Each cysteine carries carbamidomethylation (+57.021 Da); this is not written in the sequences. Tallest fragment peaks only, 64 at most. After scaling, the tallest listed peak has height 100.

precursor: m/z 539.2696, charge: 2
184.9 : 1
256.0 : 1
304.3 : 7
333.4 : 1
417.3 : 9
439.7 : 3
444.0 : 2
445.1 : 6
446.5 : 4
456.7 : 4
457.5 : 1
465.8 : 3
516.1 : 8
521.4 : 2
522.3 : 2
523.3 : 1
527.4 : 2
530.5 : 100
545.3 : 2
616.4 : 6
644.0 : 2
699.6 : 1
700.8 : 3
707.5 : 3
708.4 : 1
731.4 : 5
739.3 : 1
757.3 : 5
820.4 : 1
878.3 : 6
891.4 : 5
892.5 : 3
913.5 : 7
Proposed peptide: QAFDAQLRE
P(correct): 0.99
Modifications: none; Chemical formula: C46H72N14O16; Calculated mass: 1076.5251 Da; Explained intensity: 72%; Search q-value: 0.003; Protein match: Phenylalanine--tRNA ligase beta subunit (pheT, A0ABY6HKW3); Species: Acetobacterium wieringae; Order not shown by the fragments: Q1-A2, R8-E9
Annotation: 530.5: precursor-H2O(2+) | 417.3: y(3) | 304.3: y(2) | 913.5: b(8)-NH3 | 616.4: y(5) | 878.3: y(7) | 731.4: y(6) | 757.3: b(7)-NH3 | 439.7: y(7)(2+) | 545.3: y(4) | 527.4: y(4)-H2O

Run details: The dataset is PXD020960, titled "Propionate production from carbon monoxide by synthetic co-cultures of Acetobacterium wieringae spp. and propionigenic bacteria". Species in the dataset: Acetobacterium wieringae and Anaerotignum neopropionicum DSM 3847. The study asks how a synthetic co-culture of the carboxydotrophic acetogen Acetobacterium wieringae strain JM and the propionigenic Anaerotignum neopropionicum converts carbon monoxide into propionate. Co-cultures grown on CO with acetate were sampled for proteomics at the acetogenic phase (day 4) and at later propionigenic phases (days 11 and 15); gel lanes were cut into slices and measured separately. Sample details: strain: Acetobacterium wieringae strain JM + Anaerotignum neopropionicum DSM 3847; material: cell pellet; treatment: carbon monoxide with 20 mM acetate; medium: basal medium with 1 mM formate, 0.1 g/L yeast extract, 20 mM acetate, CO/N2/CO2 (50:30:20) headspace; time: day 4; extract: SDS lysate, in-gel trypsin digest; fraction: gel slice 1. Protein digestion was performed with trypsin. Spectra were acquired by CID fragmentation; the instrument was LTQ Orbitrap. The fragment scans are low resolution (about ±0.5 m/z).